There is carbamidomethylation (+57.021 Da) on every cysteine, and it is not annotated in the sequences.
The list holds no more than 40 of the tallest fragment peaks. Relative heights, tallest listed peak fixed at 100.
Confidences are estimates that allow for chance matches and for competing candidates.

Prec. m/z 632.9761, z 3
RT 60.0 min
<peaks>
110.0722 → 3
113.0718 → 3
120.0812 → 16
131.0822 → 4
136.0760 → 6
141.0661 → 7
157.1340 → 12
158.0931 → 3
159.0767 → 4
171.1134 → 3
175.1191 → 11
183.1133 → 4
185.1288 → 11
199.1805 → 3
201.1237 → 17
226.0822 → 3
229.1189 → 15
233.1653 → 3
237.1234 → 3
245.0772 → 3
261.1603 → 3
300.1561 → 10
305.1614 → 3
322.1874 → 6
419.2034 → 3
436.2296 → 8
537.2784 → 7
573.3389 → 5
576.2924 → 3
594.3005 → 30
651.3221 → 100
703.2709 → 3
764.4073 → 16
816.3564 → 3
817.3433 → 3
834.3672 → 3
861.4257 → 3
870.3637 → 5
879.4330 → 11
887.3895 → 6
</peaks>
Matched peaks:
y1+	175.1191
y2+	322.1874
y3+	436.2296
y4+	537.2784
y5+	594.3005
y6+	651.3221
y7+	764.4073
y8+	879.4330
b2+	159.0767
b8+	834.3672
y1-NH3+	158.0931
y2-NH3+	305.1614
y3-NH3+	419.2034
y5-H2O+	576.2924
y8-H2O+	861.4257
b2-H2O+	141.0661
b7-H2O+	703.2709
b8-H2O+	816.3564
b8-NH3+	817.3433
b9-H2O+	887.3895
a2+	131.0822
int. LA-CO	157.1340
int. LG	171.1134
int. LA	185.1288
int. LD-CO	201.1237
int. LD	229.1189
int. FL-CO	233.1653
int. FL	261.1603
int. ALD	300.1561
immonium F	120.0812
Possible identities:
* GTENGDFLALDLGGTNFR, 99%
Formula: C82H125N23O29; Monoisotopic mass: 1895.9014 Da; Precursor mass error: +2.7 ppm; Matched intensity: 90%; Backbone bonds with an ion: 10 of 17; Protein: Hexokinase-1 (HK1, P19367); Residues: 522-539; Organism: Homo sapiens; Measured neutral mass: 1895.906 Da; Order not fixed by the main ion series: G1-T2, E3-L8, A9-L10

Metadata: The analysed material came from Homo sapiens. Fragmentation = HCD.